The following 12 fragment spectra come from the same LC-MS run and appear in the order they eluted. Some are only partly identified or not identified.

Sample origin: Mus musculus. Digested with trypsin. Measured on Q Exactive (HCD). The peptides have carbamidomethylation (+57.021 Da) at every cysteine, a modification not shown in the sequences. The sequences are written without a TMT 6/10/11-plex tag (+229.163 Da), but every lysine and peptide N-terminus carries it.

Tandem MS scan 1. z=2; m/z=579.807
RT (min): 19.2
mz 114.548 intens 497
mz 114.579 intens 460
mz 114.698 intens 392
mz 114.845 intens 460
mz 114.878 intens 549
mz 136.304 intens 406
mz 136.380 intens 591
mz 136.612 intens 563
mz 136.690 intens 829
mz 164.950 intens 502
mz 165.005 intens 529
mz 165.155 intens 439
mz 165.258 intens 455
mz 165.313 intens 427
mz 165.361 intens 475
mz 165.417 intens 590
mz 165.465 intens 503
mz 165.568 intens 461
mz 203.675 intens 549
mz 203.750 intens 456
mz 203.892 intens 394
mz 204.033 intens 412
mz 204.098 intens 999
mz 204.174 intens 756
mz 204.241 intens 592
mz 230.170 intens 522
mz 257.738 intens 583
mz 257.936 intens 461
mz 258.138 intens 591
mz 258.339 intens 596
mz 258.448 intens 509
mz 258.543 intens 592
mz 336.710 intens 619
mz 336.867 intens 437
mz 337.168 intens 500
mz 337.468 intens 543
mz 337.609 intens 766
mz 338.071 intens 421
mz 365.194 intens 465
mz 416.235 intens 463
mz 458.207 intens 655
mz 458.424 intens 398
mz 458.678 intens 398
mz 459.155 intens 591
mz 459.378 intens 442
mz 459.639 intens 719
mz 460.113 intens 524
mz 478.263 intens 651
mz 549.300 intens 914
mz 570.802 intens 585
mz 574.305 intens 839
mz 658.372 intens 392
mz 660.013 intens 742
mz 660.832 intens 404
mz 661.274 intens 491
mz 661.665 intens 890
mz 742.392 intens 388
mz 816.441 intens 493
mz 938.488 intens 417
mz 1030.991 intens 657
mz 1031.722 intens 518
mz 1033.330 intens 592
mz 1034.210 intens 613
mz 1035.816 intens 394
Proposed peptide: no peptide assigned

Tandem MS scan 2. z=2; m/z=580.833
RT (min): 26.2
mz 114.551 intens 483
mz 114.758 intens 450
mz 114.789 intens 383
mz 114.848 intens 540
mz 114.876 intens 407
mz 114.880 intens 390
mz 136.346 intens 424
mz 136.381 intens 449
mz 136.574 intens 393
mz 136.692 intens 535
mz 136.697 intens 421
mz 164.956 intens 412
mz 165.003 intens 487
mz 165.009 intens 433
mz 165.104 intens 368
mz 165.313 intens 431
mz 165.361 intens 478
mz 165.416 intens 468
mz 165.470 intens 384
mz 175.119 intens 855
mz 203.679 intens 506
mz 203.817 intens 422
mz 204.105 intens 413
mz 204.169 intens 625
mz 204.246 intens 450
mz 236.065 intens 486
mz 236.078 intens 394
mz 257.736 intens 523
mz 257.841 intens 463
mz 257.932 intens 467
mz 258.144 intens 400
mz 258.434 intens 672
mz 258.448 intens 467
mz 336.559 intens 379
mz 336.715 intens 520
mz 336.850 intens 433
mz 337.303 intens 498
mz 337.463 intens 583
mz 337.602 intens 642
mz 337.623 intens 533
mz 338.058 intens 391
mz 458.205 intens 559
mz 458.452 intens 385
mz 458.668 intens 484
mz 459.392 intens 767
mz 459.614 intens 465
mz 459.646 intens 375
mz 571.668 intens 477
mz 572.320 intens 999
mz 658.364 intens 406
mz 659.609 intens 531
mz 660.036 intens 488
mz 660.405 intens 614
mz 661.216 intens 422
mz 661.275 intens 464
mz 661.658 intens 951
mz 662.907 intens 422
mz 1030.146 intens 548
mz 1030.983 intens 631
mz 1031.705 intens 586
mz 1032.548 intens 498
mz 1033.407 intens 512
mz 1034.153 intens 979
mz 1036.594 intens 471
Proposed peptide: none found

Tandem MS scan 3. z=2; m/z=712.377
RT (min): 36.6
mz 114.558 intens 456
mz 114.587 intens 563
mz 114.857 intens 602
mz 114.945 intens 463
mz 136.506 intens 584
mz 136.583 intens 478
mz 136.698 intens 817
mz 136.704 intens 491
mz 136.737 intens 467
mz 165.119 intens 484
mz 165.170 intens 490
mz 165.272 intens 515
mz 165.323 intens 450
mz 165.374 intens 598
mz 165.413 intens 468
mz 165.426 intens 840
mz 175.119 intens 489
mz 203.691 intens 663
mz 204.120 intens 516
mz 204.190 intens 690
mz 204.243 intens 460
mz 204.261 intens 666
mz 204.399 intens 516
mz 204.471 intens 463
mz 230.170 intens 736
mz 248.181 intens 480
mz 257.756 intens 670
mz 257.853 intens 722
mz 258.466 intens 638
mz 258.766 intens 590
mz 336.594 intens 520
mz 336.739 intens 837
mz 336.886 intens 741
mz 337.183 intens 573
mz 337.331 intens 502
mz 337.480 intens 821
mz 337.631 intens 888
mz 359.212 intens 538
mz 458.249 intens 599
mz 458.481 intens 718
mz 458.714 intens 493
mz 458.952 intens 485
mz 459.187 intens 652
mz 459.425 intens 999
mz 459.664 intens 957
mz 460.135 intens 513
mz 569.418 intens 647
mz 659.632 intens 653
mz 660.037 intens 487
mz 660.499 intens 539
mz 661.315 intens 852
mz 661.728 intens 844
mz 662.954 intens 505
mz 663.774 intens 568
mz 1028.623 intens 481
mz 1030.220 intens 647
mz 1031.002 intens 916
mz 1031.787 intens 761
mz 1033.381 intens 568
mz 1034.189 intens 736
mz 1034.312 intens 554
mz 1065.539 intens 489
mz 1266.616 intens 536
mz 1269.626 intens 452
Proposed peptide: none found

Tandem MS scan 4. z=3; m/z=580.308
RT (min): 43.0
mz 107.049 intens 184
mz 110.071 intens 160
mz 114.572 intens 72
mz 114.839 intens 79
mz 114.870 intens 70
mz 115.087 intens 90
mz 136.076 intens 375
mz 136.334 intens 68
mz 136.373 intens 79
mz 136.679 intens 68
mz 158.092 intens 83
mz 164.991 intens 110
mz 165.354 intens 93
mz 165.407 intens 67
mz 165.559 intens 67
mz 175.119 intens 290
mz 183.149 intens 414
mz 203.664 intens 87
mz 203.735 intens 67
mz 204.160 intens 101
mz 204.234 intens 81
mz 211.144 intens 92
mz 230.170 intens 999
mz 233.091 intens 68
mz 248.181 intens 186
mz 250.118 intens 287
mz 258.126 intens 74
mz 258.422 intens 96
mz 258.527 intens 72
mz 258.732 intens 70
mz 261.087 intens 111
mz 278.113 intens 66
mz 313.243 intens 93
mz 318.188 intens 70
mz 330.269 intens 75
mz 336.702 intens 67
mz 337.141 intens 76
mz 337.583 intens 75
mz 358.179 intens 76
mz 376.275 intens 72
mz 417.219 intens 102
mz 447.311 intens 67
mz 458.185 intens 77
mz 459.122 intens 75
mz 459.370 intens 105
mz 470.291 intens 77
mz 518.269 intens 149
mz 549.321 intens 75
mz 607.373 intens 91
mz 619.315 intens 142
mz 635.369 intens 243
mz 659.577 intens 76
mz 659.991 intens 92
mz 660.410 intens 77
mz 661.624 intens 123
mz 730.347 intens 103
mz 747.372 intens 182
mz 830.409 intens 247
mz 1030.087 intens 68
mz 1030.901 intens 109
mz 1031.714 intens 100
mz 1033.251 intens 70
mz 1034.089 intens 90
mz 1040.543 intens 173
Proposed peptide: unknown

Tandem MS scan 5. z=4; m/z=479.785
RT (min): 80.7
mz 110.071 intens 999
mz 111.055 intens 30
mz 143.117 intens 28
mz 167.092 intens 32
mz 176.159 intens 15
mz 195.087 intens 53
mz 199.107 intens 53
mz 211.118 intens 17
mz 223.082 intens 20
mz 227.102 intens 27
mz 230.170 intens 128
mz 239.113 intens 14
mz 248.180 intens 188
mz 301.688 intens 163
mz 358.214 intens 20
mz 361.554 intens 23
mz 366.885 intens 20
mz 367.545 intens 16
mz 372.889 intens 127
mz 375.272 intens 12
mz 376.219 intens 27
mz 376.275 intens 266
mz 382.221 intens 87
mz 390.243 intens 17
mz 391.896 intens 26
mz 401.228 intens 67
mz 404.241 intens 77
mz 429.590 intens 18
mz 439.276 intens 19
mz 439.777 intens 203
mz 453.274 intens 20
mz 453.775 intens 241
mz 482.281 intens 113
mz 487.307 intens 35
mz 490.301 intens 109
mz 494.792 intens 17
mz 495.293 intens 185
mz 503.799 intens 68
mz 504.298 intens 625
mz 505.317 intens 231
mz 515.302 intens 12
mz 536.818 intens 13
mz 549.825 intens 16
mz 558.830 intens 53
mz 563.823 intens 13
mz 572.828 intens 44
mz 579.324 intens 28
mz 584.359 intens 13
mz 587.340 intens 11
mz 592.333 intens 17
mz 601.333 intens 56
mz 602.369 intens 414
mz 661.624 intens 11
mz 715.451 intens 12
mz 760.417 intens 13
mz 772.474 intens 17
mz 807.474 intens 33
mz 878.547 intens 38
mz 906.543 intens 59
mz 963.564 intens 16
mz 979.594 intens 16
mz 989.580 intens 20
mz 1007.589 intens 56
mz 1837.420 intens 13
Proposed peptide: no reliable match

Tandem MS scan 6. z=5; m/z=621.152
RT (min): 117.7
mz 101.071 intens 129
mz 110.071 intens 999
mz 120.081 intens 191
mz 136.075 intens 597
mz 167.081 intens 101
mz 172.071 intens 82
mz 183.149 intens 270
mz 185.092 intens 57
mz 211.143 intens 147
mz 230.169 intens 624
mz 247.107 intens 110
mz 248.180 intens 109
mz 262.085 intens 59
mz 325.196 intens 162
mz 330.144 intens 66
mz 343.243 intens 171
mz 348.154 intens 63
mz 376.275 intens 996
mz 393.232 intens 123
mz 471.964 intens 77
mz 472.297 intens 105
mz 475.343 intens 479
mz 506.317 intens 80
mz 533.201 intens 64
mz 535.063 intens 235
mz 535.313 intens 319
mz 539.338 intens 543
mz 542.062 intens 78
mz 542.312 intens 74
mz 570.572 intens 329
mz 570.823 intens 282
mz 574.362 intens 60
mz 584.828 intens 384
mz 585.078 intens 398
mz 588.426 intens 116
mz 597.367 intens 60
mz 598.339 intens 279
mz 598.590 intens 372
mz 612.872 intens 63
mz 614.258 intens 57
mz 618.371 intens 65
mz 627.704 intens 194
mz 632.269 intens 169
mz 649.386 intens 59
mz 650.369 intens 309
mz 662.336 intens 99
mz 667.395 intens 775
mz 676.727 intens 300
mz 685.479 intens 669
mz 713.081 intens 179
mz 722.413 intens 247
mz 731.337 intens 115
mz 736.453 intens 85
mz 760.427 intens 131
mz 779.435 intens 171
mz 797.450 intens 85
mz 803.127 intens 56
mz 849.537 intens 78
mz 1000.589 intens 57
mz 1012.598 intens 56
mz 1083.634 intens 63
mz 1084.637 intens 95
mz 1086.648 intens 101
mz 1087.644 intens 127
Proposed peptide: ELVSELKRPPLCFHNGVQYK - strong, 85%
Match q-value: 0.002
Interpreted peaks:
mz,ion
376.275,y1+
539.338,y2+
667.395,y3+
472.297,b2+
471.964,b8+++
574.362,b11+++
627.704,b12+++
676.727,b13+++
722.413,b14+++
760.427,b15+++
779.435,b16+++
649.386,y3-H2O+
650.369,y3-NH3+
172.071,int NG
183.149,int PL-CO
211.143,int PL
101.071,Imm-Q
110.071,Imm-H
120.081,Imm-F
136.075,Imm-Y
230.169,cleaved tag

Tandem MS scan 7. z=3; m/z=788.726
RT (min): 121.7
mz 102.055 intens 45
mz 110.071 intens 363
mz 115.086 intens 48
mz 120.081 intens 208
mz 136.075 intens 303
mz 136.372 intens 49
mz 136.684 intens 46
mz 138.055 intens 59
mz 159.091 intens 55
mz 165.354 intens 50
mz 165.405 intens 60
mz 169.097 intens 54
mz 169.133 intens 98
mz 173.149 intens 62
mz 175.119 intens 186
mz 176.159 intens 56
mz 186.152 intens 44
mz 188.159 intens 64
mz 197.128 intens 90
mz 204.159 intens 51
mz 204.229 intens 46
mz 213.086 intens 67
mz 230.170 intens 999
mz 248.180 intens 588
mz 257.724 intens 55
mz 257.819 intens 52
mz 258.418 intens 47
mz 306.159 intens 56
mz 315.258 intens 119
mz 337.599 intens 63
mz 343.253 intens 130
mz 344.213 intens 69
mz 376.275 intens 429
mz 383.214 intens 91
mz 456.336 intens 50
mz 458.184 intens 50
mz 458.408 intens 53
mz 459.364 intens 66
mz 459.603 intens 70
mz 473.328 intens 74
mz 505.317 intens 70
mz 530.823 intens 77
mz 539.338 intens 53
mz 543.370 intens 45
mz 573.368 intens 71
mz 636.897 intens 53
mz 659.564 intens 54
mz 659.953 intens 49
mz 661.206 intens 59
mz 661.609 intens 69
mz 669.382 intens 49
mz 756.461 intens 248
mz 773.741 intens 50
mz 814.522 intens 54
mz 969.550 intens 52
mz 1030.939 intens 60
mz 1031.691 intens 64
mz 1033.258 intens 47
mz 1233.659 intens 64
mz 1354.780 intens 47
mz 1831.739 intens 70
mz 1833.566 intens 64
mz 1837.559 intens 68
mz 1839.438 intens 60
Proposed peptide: none found

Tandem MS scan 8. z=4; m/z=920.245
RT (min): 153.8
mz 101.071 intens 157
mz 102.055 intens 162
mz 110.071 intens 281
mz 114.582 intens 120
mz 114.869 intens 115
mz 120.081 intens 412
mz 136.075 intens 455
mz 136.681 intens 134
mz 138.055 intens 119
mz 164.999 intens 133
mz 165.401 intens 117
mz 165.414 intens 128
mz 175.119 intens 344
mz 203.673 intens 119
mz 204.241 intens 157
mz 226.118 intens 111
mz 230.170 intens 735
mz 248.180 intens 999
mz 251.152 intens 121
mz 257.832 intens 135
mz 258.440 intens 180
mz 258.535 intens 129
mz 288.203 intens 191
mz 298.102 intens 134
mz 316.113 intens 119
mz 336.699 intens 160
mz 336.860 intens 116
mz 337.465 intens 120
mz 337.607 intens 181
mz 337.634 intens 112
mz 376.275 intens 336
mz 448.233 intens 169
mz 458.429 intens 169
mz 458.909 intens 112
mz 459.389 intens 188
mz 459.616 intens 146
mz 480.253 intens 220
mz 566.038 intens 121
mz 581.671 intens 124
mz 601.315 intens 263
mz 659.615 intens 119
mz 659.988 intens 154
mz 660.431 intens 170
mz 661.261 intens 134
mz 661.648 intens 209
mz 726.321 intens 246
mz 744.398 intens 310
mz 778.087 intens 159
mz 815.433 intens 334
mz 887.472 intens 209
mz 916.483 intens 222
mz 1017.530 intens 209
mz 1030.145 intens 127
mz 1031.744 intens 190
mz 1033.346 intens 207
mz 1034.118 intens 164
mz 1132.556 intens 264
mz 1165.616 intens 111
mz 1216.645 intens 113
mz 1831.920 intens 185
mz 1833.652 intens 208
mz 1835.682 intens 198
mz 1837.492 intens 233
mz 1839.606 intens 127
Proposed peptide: unidentified

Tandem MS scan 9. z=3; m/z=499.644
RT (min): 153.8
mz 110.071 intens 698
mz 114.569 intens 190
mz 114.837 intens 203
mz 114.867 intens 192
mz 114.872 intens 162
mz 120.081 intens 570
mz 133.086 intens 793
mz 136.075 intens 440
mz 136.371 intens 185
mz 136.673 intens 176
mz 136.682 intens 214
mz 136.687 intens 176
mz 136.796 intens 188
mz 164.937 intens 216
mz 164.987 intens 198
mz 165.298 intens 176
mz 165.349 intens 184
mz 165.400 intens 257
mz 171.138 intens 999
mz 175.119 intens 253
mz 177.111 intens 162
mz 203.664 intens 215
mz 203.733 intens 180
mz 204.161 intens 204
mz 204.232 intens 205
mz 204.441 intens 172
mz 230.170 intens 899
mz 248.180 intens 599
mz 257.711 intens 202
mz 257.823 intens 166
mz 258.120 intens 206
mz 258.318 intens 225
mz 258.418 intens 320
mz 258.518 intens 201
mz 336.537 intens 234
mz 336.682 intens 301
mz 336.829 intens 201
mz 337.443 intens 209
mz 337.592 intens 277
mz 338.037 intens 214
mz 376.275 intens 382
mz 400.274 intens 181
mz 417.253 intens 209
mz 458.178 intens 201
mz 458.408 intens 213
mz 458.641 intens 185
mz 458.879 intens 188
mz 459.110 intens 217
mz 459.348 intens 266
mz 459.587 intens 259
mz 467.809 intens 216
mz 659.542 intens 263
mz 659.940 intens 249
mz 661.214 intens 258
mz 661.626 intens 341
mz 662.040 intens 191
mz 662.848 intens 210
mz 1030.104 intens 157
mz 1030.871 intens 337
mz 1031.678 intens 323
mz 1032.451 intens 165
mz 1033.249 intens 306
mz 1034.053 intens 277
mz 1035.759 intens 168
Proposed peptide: not identified

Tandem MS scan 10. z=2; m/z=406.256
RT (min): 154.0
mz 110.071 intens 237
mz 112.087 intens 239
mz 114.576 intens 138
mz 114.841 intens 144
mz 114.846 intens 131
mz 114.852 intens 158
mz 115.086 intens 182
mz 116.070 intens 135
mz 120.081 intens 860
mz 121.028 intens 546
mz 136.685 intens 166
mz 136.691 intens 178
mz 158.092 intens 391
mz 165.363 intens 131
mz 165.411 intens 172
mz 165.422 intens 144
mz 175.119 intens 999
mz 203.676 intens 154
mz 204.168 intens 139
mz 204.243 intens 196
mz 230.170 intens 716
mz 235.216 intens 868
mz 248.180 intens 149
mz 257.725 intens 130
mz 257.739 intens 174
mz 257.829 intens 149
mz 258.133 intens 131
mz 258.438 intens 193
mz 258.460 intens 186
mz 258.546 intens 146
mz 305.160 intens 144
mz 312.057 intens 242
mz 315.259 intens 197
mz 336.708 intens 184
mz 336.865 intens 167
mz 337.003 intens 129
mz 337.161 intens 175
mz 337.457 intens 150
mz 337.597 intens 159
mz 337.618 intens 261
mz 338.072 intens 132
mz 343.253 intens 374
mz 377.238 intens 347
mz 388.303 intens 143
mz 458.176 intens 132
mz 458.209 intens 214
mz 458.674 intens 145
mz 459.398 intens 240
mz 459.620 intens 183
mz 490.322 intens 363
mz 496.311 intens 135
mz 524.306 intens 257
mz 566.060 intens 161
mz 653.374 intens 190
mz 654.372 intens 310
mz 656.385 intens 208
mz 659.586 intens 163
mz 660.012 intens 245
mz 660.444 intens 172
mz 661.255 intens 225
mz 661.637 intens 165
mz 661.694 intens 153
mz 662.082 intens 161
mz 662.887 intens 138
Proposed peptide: not identified

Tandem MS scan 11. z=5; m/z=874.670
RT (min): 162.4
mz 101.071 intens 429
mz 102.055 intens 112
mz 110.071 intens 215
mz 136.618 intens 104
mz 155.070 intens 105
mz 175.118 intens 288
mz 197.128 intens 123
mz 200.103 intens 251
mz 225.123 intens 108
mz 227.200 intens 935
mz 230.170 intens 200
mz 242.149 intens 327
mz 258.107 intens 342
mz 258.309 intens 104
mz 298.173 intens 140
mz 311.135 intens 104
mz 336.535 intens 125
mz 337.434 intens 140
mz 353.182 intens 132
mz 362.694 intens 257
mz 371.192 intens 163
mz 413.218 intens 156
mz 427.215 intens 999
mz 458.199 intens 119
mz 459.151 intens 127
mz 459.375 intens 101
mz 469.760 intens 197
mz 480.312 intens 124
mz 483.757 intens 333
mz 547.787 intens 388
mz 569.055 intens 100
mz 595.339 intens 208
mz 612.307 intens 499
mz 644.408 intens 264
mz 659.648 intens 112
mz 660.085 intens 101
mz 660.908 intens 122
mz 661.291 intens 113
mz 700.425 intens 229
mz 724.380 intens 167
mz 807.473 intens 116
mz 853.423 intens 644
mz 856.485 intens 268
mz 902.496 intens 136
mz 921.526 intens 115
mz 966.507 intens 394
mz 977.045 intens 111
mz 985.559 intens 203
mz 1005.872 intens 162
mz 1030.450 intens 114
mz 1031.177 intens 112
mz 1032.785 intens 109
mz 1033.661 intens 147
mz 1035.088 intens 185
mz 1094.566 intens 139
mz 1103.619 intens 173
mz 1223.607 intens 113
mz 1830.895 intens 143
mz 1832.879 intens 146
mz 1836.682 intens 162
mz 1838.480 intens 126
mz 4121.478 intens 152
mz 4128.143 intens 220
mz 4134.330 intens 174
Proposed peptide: no confident match

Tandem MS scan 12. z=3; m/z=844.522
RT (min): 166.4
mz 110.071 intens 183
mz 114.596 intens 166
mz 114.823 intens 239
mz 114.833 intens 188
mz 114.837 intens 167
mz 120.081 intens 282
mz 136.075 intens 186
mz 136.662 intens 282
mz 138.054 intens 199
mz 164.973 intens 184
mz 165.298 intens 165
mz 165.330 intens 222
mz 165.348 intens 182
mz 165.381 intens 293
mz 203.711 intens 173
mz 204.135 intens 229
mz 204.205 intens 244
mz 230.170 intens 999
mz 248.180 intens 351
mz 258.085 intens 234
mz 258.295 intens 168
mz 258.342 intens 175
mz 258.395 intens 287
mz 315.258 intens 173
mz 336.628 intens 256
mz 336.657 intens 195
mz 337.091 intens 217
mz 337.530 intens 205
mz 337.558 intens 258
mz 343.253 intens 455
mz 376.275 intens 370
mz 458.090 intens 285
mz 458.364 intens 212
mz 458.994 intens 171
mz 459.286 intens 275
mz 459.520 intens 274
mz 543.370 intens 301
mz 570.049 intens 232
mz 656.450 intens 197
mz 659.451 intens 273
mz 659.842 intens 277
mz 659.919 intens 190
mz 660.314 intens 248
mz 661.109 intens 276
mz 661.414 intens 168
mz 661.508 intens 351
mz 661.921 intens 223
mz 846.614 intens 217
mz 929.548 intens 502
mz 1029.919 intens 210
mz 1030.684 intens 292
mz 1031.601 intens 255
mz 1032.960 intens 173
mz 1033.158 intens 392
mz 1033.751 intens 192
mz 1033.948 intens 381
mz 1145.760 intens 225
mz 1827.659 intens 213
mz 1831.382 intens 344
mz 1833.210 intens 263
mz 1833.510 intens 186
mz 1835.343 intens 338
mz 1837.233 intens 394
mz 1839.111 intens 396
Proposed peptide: no peptide assigned